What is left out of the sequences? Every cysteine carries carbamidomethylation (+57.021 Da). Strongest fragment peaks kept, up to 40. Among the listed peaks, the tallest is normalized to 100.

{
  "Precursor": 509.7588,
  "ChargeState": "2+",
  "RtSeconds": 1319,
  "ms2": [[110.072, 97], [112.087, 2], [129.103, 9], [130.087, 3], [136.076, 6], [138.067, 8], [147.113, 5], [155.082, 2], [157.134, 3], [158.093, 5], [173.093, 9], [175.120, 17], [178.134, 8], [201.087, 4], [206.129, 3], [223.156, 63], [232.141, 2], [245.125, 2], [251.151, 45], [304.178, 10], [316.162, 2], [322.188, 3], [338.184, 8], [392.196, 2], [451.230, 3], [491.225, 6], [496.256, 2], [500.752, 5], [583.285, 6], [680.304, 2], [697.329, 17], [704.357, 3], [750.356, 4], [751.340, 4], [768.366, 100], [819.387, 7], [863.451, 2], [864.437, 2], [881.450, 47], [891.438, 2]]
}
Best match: HLANSYASR
Estimated confidence: 99%
Formula: C43H67N15O14
Monoisotopic mass: 1017.4992 Da
Error: +3.8 ppm
Measured neutral mass: 1017.503 Da
Stretches of unproven order: Y6-S8
Labelled peaks: 768.366 (y7) | 110.072 (imm H) | 223.156 (a2) | 881.450 (y8) | 251.151 (b2) | 175.120 (y1) | 697.329 (y6) | 304.178 (b3-H2O) | 136.076 (imm Y) | 583.285 (y5) | 500.752 (precursor-H2O^2) | 158.093 (y1-NH3) | 751.340 (y7-NH3) | 750.356 (y7-H2O) | 322.188 (b3) | 496.256 (y4) | 245.125 (y2-NH3) | 112.087 (imm R-NH3) | 680.304 (y6-NH3) | 316.162 (y3-NH3)

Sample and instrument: Organism: Bombyx mori. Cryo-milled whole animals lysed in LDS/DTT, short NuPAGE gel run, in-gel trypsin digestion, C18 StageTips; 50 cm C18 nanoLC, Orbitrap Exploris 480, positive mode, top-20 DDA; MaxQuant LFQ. Experimental condition: material: whole animal; time: pupa, day 3 post-pupation; stage: pupa. The sample was digested using trypsin. Recorded with HCD fragmentation (instrument: Orbitrap Exploris 480).